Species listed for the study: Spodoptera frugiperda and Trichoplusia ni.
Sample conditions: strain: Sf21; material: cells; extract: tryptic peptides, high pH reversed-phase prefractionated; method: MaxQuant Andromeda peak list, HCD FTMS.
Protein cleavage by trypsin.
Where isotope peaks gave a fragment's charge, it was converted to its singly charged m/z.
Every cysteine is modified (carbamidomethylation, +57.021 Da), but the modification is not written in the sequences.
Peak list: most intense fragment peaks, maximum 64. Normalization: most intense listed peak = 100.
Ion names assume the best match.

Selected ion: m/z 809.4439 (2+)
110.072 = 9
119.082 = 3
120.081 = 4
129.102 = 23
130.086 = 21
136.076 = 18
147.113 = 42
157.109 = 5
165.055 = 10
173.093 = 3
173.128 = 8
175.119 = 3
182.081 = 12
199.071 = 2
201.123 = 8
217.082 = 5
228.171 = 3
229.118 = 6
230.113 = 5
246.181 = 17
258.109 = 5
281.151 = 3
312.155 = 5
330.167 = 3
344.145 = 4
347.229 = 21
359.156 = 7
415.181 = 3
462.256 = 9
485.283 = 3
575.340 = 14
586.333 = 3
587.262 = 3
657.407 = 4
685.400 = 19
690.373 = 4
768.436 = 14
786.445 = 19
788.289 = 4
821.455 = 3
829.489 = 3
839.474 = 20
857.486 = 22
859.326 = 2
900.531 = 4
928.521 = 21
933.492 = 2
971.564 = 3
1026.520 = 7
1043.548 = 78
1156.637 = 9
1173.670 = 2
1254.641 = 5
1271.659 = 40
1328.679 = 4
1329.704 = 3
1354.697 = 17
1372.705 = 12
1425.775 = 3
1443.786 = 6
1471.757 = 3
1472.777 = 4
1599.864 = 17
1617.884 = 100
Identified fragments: y1-H2O+ 129.10; y1-NH3+ 130.09; y1+ 147.11; internal TA 173.09; internal TV-CO 173.13; internal DT-H2O 199.07; internal TV 201.12; internal DT 217.08; y2-H2O+ 228.17; internal DL 229.12; y2+ 246.18; internal AAD 258.11; internal LDT-H2O 312.16; internal LDT 330.17; internal DLD 344.15; y3+ 347.23; internal TAAD 359.16; internal ADLD 415.18; y4+ 462.26; b4+ 485.28; y5+ 575.34; b5+ 586.33; a6+ 657.41; b6+ 685.40; y6+ 690.37; b7-H2O+ 768.44; b7+ 786.45; a8+ 829.49; b8-H2O+ 839.47; b8+ 857.49; a9+ 900.53; b9+ 928.52; y9+ 933.49; b10-NH3+ 1026.52; b10+ 1043.55; b11+ 1156.64; b12-NH3+ 1254.64; b12+ 1271.66; b13-H2O+ 1354.70; b13+ 1372.71; p+ 1617.88
Likeliest peptide: RNLTTVTAADLDTVK
Chance of being right: 99%
Chemical formula: C68H120N20O25; Calculated mass: 1616.8733 Da; Bonds covered: 11 of 14; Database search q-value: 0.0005; Measured neutral mass: 1616.873 Da